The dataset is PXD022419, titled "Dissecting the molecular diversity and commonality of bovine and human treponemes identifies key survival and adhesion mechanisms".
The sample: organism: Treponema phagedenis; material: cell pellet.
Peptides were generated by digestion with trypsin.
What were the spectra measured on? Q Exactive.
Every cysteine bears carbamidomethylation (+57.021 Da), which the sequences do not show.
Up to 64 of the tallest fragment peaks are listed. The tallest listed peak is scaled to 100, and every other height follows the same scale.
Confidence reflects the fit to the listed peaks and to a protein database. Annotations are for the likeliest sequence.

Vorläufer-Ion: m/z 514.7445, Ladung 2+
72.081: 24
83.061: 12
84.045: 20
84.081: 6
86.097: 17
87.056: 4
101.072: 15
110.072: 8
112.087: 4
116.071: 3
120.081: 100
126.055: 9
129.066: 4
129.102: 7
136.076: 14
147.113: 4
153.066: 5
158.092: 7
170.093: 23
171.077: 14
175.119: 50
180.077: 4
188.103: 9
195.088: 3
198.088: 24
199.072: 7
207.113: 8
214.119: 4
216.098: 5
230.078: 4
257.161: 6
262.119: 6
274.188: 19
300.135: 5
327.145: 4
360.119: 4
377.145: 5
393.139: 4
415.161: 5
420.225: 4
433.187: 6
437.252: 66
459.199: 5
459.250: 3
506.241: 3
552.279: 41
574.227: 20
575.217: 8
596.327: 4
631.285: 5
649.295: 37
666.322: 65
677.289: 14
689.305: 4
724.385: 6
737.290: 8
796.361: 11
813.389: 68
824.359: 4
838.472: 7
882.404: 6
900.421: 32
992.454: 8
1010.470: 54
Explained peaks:
175.119  y1+ +R
274.188  y2+ +V
437.252  y3+ +Y
552.279  y4+ +D
666.322  y5+ +N
813.389  y6+ +F
900.421  y7+ +S
216.098  b2+ +QS
158.092  y1-NH3+
257.161  y2-NH3+
420.225  y3-NH3+
649.295  y5-NH3+
796.361  y6-NH3+
882.404  y7-H2O+
198.088  b2-H2O+
199.072  b2-NH3+
459.199  b4-H2O+
574.227  b5-H2O+
737.290  b6-H2O+
101.072  a1+
188.103  a2+
230.078  internal-ND
262.119  internal-FN
377.145  internal-FND
393.139  internal-NDY
72.081  immonium V
84.045  immonium Q-NH3
87.056  immonium N
112.087  immonium R-NH3
120.081  immonium F
136.076  immonium Y
Candidates:
1. QSFNDYVR | 99%
Formula: C45H65N13O15 | Calculated mass: 1027.4723 Da | Precursor error: +2.1 ppm | Precursor neutral mass: 1027.474 Da